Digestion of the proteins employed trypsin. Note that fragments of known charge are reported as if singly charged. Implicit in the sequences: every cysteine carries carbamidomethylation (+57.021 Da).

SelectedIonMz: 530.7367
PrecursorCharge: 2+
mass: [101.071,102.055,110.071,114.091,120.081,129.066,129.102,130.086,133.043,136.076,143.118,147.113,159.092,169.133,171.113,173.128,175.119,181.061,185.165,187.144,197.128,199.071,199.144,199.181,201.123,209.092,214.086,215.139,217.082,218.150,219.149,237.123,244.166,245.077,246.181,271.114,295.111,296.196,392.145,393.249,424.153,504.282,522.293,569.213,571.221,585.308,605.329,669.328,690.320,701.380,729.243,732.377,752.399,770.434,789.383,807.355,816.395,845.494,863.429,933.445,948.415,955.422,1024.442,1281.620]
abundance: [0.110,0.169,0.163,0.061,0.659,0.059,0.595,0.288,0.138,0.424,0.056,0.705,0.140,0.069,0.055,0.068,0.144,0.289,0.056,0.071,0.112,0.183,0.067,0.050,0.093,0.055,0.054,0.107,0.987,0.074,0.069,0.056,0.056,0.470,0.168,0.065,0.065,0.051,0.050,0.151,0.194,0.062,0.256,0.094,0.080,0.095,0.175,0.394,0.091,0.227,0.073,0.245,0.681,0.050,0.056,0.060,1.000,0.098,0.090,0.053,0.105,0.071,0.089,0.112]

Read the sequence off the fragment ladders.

The precursor, m/z 530.7367 with charge state 2+, has neutral mass 1059.459 Da.

For the y series, read from the C-terminus and start from water plus a proton (19.018):
y1 147.113: +128.095 = K
y2 246.181: +99.068 = V
y3 393.249: +147.068 = F
y4 522.293: +129.044 = E
y5 669.328: +147.035 = M(+15.99)
y6 816.395: +147.067 = F
Spacing between the final y ion and MH+: 244.07 = a gap (could be D + E, or M(+15.99) + P, in either order)

b series, reading in from the N-terminus, initial value a proton (1.007):
b2 245.077: +244.070 = a gap (could be D + E, or M(+15.99) + P, in either order)
b3 392.145: +147.068 = F

Putting the steps together: {244.070}FM(ox)EFVK. This is not a full sequence.

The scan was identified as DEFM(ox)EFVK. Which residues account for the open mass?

- DE: calculated 244.070, observed 244.070
Total: 1059.458 Da calculated, 1059.459 Da from the precursor.

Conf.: 99%
Peak assignments: imm(E) = 102.06 | imm(F) = 120.08 | y1-H2O = 129.10 | y1-NH3 = 130.09 | y1 = 147.11 | a2 = 217.08 | b2 = 245.08 | y2 = 246.18 | FM(ox) internal = 295.11 | b3 = 392.15 | y3 = 393.25 | EFM(ox) internal = 424.15 | y4-H2O = 504.28 | y4 = 522.29 | FM(ox)EF internal = 571.22 | y5-CH4SO = 605.33 | y5 = 669.33 | y6-CH4SO = 752.40 | y6 = 816.40